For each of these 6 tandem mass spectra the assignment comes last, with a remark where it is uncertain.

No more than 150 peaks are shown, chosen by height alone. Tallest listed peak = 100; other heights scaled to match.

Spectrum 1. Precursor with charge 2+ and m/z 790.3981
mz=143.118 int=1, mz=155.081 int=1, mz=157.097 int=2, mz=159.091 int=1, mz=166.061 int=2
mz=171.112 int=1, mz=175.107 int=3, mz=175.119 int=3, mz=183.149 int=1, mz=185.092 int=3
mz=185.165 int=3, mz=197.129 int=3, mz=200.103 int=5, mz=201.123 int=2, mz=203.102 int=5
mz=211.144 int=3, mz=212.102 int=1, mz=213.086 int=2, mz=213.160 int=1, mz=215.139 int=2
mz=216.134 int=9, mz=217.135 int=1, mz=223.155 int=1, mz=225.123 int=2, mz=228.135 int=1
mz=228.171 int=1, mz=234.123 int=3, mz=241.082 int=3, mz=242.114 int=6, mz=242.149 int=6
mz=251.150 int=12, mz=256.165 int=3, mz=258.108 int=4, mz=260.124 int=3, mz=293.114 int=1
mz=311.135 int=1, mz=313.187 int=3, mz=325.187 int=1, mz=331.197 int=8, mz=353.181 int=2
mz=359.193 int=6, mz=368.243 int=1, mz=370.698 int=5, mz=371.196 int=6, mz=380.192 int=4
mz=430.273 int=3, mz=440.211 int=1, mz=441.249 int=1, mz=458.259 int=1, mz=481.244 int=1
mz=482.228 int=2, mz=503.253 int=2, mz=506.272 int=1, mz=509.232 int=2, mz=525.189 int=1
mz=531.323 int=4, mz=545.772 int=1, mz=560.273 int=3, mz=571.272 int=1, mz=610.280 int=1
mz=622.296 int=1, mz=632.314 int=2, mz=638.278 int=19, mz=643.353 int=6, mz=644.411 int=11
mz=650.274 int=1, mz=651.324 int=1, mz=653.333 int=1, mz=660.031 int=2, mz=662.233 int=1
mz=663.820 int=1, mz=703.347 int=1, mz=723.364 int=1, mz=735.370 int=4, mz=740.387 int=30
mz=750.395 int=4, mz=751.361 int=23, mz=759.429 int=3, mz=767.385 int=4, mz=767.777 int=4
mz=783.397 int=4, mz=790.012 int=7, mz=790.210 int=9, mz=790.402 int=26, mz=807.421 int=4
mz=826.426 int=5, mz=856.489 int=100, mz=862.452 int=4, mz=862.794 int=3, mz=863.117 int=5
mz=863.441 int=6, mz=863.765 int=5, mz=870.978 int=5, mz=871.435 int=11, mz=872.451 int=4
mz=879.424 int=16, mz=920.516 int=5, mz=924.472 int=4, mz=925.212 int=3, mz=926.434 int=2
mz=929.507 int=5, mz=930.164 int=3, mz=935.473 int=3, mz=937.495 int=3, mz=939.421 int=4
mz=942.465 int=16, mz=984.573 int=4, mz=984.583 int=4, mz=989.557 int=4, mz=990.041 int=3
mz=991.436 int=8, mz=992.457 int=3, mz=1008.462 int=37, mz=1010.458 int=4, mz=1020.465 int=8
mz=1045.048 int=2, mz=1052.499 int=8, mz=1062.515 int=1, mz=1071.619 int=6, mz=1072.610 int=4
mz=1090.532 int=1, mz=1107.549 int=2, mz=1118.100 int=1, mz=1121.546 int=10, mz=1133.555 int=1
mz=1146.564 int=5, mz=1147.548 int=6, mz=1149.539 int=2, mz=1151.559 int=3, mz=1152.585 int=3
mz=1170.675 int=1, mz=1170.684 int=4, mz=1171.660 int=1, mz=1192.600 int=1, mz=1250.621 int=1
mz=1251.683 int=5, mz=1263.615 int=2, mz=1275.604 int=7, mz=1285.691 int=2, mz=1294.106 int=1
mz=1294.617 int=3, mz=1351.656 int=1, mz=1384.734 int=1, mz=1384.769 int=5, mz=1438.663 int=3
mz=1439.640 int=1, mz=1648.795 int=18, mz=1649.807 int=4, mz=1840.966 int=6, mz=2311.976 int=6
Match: LHEEEIQELQAQI (confidence 99%)
Mods: none | Precursor mass error: -4.6 ppm | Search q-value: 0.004 | Protein's organism: Homo sapiens | Measured neutral mass: 1578.782 Da
What each peak is: a2 223.155, y2-H2O 242.149, b2 251.150, y3-H2O 313.187, y3 331.197, b3 380.192, b7++ 440.211, b4 509.232, a5 610.280, b5 638.278, a6 723.364, b6 751.361, p++ 790.402, b7 879.424, b8-NH3 991.436, b8 1008.462, b9 1121.546

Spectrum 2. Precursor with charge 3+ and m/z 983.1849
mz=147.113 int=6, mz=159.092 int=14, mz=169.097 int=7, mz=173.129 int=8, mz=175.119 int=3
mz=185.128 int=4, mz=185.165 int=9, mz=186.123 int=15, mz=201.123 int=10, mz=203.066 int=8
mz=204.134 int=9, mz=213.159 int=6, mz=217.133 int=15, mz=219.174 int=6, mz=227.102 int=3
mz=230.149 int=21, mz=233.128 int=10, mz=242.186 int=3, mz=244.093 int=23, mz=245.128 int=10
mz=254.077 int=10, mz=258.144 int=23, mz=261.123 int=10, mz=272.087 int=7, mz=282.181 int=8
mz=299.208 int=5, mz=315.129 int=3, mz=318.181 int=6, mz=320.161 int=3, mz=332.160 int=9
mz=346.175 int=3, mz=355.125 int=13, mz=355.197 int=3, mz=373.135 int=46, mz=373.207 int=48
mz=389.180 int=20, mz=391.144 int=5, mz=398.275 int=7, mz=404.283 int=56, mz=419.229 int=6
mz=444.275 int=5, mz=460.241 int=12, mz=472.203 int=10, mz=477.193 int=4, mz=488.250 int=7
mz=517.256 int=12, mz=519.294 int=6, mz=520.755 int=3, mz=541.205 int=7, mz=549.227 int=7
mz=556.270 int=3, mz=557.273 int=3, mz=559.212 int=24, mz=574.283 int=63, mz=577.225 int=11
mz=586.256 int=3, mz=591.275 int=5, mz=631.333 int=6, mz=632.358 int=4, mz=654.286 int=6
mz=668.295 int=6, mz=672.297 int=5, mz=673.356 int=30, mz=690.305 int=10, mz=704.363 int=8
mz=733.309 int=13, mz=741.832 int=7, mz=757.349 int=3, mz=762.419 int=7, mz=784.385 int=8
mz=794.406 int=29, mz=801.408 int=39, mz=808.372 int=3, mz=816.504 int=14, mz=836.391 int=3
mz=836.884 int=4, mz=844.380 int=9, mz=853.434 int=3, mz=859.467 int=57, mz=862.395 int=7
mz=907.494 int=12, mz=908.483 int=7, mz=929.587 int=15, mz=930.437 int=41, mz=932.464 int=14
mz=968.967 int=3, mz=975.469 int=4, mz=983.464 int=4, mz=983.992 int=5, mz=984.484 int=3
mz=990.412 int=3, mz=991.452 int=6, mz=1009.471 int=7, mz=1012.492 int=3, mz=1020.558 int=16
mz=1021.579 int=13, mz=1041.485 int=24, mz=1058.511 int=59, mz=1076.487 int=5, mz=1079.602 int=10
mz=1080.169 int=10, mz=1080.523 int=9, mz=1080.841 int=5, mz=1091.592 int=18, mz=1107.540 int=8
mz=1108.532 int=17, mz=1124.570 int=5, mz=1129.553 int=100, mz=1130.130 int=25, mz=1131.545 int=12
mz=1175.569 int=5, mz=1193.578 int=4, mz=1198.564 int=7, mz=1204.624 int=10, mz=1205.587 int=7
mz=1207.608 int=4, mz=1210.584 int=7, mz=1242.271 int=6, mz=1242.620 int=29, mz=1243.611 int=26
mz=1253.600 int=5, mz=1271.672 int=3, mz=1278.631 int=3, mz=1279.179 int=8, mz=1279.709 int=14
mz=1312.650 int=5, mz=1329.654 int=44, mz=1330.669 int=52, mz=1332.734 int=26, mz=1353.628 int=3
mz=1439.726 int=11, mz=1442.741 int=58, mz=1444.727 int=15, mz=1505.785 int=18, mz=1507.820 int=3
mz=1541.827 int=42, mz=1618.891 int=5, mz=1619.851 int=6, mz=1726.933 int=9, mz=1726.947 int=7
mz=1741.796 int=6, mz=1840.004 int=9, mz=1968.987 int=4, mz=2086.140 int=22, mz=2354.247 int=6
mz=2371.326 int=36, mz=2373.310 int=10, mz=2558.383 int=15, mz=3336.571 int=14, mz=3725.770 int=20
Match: DSSTWLTAFVLK(+57.02)VLSLAQEQVGGSPEK (confidence 90%)
Mods: carbamidomethylation on K12 | Precursor mass error: -0.3 ppm | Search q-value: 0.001 | Protein's organism: Homo sapiens | Measured neutral mass: 2946.533 Da
What each peak is: y1 147.113, imm W 159.092, int. LS-CO 173.129, int. LA 185.128, int. VL-CO 185.165, int. LS 201.123, b2 203.066, int. VL 213.159, int. PE 227.102, y2-H2O 258.144, b3-H2O 272.087, int. LK(+57.02) 299.208, int. AFV 318.181, int. TAF 320.161, y3-H2O 355.197, b4-H2O 373.135, y3 373.207, b4 391.144, int. VLK(+57.02) 398.275, int. TAFV 419.229, y4 460.241, int. STWL 488.250, y5 517.256, y10-H2O++ 520.755, a5 549.227, y6-H2O 556.270, b5-H2O 559.212, y6 574.283, b5 577.225, b6-H2O 672.297, y7 673.356, b6 690.305, y15-H2O++ 762.419, y8-NH3 784.385, y8 801.408, b8-H2O 844.380, b8 862.395, y9 930.437, b9-H2O 991.452, b9 1009.471, y10-NH3 1041.485, y10 1058.511, b10 1108.532, y11 1129.553, y12 1242.620, y23++ 1279.179, y13-NH3 1312.650, y13 1329.654, y14 1442.741, b13 1505.785, y15 1541.827, b14 1618.891, y16 1726.933, y17 1840.004, y19 2086.140, y22 2371.326

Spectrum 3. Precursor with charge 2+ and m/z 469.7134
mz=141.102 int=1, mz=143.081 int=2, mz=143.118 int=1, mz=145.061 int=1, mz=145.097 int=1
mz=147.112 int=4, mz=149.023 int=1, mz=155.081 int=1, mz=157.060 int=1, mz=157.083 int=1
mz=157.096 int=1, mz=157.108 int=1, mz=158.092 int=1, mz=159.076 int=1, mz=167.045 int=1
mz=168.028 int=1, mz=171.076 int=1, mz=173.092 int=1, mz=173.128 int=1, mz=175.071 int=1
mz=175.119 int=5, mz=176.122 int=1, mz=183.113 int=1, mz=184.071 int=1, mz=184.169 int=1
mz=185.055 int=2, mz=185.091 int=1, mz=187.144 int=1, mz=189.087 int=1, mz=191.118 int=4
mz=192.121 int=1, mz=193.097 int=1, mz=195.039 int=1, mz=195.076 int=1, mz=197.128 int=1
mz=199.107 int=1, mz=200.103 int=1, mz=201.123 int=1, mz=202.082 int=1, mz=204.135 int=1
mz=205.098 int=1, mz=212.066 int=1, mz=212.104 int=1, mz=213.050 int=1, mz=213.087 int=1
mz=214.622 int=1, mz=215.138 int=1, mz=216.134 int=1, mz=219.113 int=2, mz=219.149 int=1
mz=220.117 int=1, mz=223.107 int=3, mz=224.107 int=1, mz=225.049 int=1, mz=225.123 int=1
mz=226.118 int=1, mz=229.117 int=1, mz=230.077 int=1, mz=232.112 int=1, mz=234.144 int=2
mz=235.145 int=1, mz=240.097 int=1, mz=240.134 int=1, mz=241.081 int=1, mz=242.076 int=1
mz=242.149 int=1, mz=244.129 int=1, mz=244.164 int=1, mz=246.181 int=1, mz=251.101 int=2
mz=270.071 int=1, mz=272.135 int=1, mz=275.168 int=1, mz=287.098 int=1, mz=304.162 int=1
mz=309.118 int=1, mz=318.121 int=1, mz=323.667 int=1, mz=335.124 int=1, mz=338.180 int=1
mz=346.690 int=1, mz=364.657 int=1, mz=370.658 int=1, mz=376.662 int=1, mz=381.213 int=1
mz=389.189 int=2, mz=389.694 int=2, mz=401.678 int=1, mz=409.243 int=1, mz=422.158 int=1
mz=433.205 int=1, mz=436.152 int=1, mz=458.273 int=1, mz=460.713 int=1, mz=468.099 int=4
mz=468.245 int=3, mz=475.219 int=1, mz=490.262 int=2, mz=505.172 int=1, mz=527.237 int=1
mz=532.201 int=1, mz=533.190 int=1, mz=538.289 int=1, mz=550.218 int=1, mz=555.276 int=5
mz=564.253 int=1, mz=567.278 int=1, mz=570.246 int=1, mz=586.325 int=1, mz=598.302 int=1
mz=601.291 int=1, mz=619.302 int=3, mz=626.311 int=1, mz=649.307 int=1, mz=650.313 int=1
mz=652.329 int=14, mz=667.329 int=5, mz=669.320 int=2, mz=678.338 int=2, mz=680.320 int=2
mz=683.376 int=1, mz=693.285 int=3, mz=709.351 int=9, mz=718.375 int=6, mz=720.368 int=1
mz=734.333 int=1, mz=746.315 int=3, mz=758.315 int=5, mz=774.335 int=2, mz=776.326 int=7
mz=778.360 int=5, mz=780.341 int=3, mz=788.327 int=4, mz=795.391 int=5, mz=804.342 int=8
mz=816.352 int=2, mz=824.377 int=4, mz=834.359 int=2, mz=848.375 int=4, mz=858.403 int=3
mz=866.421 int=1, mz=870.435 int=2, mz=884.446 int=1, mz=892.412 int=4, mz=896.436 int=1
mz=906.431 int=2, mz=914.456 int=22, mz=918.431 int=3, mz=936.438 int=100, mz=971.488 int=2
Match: NN(+0.98)GPSSFSK (confidence 90%)
Mods: deamidation on N2 | Precursor mass error: -2.0 ppm | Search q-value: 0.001 | Protein's organism: Homo sapiens | Measured neutral mass: 937.412 Da
What each peak is: y1 147.112, a2 202.082, b2-H2O 212.066, b2-NH3 213.050, y2-H2O 216.134, b2 230.077, y2 234.144, y2 isotope 235.145, b3-NH3 270.071, b3 287.098, y3 381.213, p-H2O++ 460.713, y5 555.276, y6 652.329, y7 709.351, y8 824.377

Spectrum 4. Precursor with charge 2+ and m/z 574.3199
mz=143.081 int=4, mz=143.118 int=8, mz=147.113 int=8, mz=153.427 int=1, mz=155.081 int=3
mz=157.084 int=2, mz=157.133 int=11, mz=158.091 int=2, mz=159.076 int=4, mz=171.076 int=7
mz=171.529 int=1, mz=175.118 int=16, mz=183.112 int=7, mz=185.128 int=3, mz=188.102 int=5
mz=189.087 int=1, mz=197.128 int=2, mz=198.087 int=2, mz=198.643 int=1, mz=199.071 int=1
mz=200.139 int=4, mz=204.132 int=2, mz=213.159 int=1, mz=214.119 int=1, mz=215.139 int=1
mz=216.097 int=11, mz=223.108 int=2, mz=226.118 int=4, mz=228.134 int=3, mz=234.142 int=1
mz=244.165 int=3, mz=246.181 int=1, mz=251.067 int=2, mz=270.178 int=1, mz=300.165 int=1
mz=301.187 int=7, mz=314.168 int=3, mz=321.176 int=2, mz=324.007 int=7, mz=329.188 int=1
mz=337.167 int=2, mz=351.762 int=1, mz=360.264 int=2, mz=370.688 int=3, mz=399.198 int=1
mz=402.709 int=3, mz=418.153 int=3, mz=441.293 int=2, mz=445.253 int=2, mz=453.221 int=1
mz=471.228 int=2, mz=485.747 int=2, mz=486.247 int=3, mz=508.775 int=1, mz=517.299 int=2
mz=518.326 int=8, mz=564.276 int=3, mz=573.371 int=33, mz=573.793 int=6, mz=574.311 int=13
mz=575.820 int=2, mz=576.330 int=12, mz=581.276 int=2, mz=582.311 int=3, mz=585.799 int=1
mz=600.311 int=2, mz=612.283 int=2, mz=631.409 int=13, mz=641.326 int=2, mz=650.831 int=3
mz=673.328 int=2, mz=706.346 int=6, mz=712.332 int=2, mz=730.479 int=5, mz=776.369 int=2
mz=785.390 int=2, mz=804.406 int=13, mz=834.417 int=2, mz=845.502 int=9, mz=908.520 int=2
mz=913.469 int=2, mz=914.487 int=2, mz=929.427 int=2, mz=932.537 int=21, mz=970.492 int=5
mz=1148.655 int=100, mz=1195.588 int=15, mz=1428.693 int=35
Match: NTSDVISAAK(+14.02)K (confidence 80%); or NTSDVISAAKK(+14.02) (confidence 5%)
The fragments leave the site open.
Protein's organism: Homo sapiens | Measured neutral mass: 1146.625 Da
What each peak is under the best match: y1 147.113, a2 188.102, b2-H2O 198.087, b2-NH3 199.071, b2 216.097, y3 360.264, b4 418.153, y10-NH3++ 508.775, y10++ 517.299, y5 518.326, y6 631.409, y7 730.479, y8 845.502, y9 932.537

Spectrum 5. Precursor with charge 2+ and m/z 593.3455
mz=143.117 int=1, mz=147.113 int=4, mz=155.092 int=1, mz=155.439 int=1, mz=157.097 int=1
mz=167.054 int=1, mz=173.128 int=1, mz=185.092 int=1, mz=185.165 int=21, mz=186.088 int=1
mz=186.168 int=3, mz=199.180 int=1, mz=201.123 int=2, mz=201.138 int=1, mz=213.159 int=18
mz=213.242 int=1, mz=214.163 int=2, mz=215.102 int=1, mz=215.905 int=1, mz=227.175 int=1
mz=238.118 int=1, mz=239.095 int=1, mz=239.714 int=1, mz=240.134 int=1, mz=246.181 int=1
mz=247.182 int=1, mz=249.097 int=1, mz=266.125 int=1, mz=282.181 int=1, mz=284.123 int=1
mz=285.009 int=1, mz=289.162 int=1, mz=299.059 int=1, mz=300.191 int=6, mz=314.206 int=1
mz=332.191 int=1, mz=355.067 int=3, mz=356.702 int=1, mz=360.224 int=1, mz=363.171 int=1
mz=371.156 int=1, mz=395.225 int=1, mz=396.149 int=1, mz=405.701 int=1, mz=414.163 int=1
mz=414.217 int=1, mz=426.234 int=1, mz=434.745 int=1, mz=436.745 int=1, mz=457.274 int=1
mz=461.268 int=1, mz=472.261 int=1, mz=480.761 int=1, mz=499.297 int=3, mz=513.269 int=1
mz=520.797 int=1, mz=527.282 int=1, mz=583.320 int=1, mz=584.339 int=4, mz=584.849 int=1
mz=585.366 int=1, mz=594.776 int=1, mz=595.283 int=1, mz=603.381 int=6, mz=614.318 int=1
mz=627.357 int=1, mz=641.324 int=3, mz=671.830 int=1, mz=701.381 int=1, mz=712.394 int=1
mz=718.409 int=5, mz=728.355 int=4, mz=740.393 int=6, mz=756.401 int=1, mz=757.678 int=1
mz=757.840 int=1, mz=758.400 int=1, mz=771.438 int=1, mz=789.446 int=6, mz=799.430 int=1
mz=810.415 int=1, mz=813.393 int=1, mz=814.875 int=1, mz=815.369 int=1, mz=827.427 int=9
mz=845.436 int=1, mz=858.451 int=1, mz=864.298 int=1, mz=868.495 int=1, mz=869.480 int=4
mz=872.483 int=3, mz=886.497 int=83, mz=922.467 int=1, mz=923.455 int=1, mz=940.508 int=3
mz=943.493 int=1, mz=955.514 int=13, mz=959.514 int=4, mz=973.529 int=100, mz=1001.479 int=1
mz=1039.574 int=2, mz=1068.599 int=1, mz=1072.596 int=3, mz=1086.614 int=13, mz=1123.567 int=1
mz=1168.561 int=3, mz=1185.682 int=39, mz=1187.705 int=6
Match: VLSPADK(+14.02)TNVK (confidence 85%)
Mods: methylation on K7 | Precursor mass error: -0.0 ppm | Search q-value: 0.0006 | Protein's organism: Homo sapiens | Measured neutral mass: 1184.676 Da
What each peak is: y1 147.113, int. SP-CO 157.097, int. LS-CO 173.128, int. SP 185.092, a2 185.165, a2 isotope 186.168, int. LS 201.123, b2 213.159, b2 isotope 214.163, y2 246.181, y2 isotope 247.182, b3-H2O 282.181, int. PAD 284.123, b3 300.191, y3 360.224, int. SPAD 371.156, y7++ 395.225, int. PADK(+14.02) 426.234, y8-H2O++ 434.745, int. K(+14.02)TNV 457.274, y4 461.268, int. PADK(+14.02)T 527.282, p-H2O++ 584.339, y5-H2O 585.366, y5 603.381, int. PADK(+14.02)TN 641.324, y6-NH3 701.381, y6 718.409, y7-H2O 771.438, y7 789.446, y8 886.497, b9 940.508, y9-H2O 955.514, y9 973.529, b10 1039.574, y10-H2O 1068.599, y10 1086.614, p 1185.682

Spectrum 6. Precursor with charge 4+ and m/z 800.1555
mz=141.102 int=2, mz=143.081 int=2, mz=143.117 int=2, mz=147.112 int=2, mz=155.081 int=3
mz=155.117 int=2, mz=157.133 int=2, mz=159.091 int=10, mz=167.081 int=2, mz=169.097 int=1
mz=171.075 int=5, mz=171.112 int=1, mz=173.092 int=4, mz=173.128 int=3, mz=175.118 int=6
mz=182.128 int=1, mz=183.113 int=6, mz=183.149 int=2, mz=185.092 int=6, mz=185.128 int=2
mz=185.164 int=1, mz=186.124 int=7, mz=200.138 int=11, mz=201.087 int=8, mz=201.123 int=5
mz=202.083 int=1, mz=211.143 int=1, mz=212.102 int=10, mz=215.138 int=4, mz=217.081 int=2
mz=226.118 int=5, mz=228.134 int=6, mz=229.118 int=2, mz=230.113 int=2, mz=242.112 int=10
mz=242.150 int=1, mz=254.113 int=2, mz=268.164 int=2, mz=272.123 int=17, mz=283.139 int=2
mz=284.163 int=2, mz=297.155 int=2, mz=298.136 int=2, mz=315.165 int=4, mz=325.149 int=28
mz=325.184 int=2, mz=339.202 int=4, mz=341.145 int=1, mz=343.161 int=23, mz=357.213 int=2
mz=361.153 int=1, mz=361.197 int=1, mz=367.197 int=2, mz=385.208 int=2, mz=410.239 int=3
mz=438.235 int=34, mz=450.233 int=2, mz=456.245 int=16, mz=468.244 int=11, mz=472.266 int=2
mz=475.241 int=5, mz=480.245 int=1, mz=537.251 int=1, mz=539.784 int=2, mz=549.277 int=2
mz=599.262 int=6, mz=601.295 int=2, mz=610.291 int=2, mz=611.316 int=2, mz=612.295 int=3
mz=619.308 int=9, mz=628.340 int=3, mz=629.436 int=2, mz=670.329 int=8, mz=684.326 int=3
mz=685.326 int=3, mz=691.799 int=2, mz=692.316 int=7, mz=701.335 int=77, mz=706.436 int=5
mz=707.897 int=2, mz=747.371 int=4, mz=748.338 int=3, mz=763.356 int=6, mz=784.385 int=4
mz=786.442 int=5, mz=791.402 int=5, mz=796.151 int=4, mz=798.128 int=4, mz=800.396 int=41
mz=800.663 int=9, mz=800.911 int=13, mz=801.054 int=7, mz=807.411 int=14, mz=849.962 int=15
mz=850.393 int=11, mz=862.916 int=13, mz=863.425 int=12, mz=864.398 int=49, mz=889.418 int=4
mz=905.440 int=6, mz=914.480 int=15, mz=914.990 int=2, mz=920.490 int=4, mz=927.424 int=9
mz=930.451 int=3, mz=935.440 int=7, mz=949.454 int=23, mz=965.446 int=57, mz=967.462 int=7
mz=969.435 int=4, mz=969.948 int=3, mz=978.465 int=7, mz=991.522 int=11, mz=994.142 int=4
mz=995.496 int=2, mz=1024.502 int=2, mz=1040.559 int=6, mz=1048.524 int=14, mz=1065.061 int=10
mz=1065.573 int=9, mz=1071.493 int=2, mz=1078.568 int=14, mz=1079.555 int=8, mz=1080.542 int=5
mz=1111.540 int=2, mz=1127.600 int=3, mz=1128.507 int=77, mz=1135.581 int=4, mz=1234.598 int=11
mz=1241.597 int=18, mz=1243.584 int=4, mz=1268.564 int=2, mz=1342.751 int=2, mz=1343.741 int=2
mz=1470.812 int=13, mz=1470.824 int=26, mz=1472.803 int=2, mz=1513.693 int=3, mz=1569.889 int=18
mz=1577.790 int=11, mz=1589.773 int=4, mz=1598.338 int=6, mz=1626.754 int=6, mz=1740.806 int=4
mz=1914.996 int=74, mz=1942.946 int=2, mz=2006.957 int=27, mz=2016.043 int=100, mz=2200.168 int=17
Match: (+57.02)-KVADALTNAVAHVDDM(+15.99)PNALSALSDLHAHK (confidence 20%); or K(+57.02)VADALTNAVAHVDDM(+15.99)PNALSALSDLHAHK (confidence 15%)
The fragments leave the site open.
Measured neutral mass: 3196.593 Da
What each peak is under the best match: y1 147.112, b1 186.124, b2-NH3 268.164, b3-NH3 339.202, y4-NH3 475.241, y10++ 539.784, y7 807.411, b16++ 862.916, b16++ isotope 863.425, y8 920.490, y9 991.522, y10 1078.568, b15 1577.790, b19 2006.957

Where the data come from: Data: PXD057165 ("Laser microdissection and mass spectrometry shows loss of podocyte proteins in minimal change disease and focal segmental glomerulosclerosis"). Sample from Homo sapiens. Sample details: material: kidney glomeruli (laser-microdissected, FFPE biopsy); clinical group: membranous nephropathy. Digestion of the proteins employed trypsin. Mass spectrometer used: Q Exactive.